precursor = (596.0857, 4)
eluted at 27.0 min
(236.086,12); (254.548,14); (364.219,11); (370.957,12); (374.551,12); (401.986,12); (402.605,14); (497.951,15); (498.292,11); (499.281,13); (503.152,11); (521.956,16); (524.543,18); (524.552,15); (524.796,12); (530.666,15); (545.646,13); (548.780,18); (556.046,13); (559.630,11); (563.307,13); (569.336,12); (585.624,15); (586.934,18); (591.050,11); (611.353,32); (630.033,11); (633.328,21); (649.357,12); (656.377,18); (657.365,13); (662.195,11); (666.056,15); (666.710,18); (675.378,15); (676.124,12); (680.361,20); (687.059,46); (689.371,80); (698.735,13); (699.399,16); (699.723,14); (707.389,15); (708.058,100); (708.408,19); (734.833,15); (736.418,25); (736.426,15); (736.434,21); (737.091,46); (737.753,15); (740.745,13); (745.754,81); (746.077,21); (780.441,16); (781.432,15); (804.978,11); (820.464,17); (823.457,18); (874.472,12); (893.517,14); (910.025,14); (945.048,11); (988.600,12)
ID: SM(ox)AKKYNRTPALIALRYQLQ (prob. 0.90)
Modified residues: oxidation on M2 | Molecular formula: C106H177N31O29S | Theoretical neutral mass: 2380.3049 Da | Precursor mass error: +3.7 ppm | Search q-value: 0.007 | Observed mass: 2380.314 Da | Stretches of unproven order: S1-T9, P10-L12, I13-A14, R16-Q18
Fragment ions: 548.780 b9²⁺ | 680.361 b12-H2O²⁺ | 689.371 b12²⁺ | 707.389 y5 | 708.058 b18³⁺ | 745.754 b19³⁺ | 781.432 b14²⁺ | 820.464 y6 | 874.472 y7-NH3

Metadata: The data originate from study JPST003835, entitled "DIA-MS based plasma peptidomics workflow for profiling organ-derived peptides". The sample material stems from Mus musculus. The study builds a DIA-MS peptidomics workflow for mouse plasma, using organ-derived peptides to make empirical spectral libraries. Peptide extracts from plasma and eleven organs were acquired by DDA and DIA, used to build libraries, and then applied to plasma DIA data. Recorded for this sample: material: liver; extract: endogenous peptide extract. Prep note: protease digestion skipped. Analysis was carried out on timsTOF HT.